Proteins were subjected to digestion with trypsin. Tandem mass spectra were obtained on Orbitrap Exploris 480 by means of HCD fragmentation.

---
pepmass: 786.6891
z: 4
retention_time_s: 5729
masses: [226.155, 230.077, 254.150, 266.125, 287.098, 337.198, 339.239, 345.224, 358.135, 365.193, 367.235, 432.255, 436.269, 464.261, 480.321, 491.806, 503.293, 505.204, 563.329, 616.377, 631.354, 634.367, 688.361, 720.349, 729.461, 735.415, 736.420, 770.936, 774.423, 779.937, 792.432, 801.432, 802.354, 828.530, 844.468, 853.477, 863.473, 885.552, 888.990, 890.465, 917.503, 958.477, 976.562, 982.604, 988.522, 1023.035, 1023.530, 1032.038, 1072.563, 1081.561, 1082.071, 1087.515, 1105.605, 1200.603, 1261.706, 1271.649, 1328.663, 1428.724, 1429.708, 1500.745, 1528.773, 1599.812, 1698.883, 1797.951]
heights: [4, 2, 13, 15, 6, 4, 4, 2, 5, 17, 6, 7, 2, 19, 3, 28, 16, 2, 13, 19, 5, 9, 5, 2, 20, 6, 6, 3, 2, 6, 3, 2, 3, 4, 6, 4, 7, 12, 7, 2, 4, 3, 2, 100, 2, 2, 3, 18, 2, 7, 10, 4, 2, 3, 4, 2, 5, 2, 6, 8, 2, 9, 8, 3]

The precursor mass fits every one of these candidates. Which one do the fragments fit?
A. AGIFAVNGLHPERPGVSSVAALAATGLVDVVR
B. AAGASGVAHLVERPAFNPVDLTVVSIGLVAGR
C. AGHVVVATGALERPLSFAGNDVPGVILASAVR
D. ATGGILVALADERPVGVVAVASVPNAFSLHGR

Choose C, AGHVVVATGALERPLSFAGNDVPGVILASAVR. b and y ions that find a matching peak: 1 for A, 2 for B, 29 for C and 0 for D.

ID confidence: high, 99%
Peak annotations:
* 345.22 = y3
* 432.26 = y4
* 503.29 = y5
* 616.38 = y6
* 729.46 = y7
* 828.53 = y8
* 885.55 = y9
* 982.60 = y10
* 491.81 = y10^2+
* 266.13 = b3
* 365.19 = b4
* 464.26 = b5
* 563.33 = b6
* 634.37 = b7
* 735.42 = b8
* 792.43 = b9
* 863.47 = b10
* 976.56 = b11
* 1105.61 = b12
* 1261.71 = b13
* 631.35 = b13^2+
* 736.42 = b15^2+
* 779.94 = b16^2+
* 853.48 = b17^2+
* 888.99 = b18^2+
* 917.50 = b19^2+
* 1032.04 = b21^2+
* 688.36 = b21^3+
* 1081.56 = b22^2+
* 774.42 = b9-H2O
* 770.94 = b16-H2O^2+
* 844.47 = b17-H2O^2+
* 1023.04 = b21-H2O^2+
* 1023.53 = b21-NH3^2+
* 1072.56 = b22-H2O^2+
* 337.20 = a4
* 436.27 = a5
* 230.08 = internal-ND
* 254.15 = internal-VPG
* 287.10 = internal-GND
* 358.14 = internal-AGND
* 367.24 = internal-PGVI
* 480.32 = internal-PGVIL
* 1082.07 = b22^2+ M+1